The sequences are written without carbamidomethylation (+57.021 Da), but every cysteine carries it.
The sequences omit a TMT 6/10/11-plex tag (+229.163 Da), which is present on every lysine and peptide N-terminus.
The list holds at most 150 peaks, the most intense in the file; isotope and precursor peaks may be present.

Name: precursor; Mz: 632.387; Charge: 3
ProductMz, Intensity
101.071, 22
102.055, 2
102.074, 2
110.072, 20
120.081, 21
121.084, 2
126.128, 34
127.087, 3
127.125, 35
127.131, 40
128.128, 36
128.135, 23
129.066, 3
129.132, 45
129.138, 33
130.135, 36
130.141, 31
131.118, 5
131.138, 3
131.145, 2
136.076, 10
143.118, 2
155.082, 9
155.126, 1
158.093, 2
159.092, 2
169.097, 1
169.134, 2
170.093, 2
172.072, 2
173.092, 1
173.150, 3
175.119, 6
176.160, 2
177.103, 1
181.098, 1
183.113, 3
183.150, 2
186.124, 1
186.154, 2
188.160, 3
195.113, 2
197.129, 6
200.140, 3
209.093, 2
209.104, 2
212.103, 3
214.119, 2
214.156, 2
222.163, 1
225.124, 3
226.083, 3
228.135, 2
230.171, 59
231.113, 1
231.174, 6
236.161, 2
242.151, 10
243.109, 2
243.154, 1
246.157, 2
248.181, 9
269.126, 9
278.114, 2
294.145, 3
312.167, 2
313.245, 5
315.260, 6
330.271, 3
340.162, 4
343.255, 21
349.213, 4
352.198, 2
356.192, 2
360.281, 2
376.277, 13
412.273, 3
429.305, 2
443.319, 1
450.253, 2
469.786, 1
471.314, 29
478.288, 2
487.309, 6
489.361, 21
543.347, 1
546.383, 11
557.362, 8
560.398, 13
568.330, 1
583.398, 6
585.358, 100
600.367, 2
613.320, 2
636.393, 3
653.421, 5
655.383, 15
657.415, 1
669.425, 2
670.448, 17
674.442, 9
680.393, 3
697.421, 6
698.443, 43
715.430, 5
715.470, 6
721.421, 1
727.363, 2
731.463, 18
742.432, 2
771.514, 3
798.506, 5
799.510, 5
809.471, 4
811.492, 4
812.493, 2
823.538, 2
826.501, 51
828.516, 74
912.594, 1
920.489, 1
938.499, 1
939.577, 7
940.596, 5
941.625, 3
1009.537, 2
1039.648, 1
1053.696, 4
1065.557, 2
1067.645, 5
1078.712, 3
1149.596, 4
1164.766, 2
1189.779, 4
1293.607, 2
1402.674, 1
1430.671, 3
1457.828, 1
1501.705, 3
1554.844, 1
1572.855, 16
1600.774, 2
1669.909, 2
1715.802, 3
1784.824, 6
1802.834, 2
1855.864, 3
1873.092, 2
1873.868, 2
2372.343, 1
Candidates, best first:
1) LQNLQLQPGNAKL [99%]
Modifications: only the fixed ones; Elemental formula: C79[13C]8H149N21[15N]2O23; Share of listed intensity explained: 72%; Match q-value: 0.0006; From protein: Sterol carrier protein 2 (SCP2, P22307); Order taken from the database: K12-L13
Matched peaks: immonium Q 101.071; immonium Q 13C 102.074; tag reporter 126.128; internal PG-CO 127.087; tag reporter 127.125; tag reporter 127.131; tag reporter 128.128; tag reporter 128.135; tag reporter 129.132; tag reporter 129.138; tag reporter 130.135; tag reporter 130.141; tag reporter 131.138; tag reporter 131.145; internal PG 155.082; internal GN 172.072; internal NL-CO 200.140; internal LQ-CO 214.156; internal NL 228.135; cleaved tag 230.171; cleaved tag 13C 231.174; internal LQ 242.151; internal QN 243.109; internal LQ 13C 243.154; internal PGN 269.126; a1 315.260; internal PGNA 340.162; b1 343.255; internal QNL 356.192; internal AK 429.305; a2 443.319; b2 471.314; y2 489.361; internal NAK 543.347; a3 557.362; y3 560.398; b3-NH3 568.330; b3 585.358; internal GNAK 600.367; y4-NH3 657.415; a4 670.448; y4 674.442; internal PGNAK 697.421; b4 698.443; y5 731.463; a5 798.506; b5-NH3 809.471; y6-NH3 811.492; y6-NH3 13C 812.493; b5 826.501; y6 828.516; b6 939.577; a7 1039.648; b7 1067.645

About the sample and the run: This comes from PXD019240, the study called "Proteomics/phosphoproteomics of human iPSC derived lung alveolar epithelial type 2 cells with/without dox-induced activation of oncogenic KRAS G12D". Sampled organism(s): Homo sapiens. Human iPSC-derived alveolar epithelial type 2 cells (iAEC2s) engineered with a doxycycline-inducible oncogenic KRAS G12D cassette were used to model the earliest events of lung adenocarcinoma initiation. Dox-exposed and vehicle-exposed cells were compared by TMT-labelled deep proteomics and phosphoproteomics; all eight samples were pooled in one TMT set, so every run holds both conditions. Recorded for this sample: strain: iPSC line with NKX2-1 GFP and SFTPC tdTomato reporters; material: iPSC-derived alveolar epithelial type 2 cells; genotype: doxycycline-inducible KRAS G12D in AAVS1; extract: whole proteome; tmt mix: doxycycline vs vehicle. Digestion: trypsin. These spectra were measured on Q Exactive HF-X. Charge deconvolution was applied to those fragments whose charge was readable.